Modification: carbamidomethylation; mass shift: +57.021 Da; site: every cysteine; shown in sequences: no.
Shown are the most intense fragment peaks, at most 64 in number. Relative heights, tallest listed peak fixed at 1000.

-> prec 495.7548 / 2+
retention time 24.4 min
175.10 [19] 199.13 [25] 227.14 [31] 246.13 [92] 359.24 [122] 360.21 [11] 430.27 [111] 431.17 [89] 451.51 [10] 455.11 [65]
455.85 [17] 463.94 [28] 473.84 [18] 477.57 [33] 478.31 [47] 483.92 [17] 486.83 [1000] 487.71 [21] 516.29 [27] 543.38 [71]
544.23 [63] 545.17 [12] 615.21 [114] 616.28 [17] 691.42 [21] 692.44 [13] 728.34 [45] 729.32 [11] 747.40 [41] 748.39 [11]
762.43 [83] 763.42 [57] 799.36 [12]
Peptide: QDGM[Oxidation]LALAR 99%
Modified residues: oxidation on M4
Formula: C40H71N13O14S
Intensity explained: 72%
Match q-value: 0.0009
Protein match: Putative isocitrate lyase subunit B (aceAb, O07717)
Protein positions: 174-182
Precursor neutral mass: 989.495 Da
Stretches of unproven order: Q1-D2, G3-M4
Matched peaks:
  175.10 y1
  246.13 y2
  359.24 y3
  430.27 y4
  543.38 y5
  747.40 y7
  227.14 b2-17
  615.21 b6-17
  728.34 b7-17
  486.83 precursor-18^2+
  360.21 y3 iso1
  616.28 b6-17 iso1
  748.39 y7 iso1

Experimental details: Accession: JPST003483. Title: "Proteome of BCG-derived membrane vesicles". Organism of origin: Mycobacterium tuberculosis variant bovis BCG. Recorded for this sample: strain: BCG; material: membrane vesicles; extract: SDS-PAGE in-gel tryptic digest. Digestion was done with trypsin. Instrument = LTQ Orbitrap Velos Pro. Fragments were measured at unit resolution, so match them within 0.5 m/z.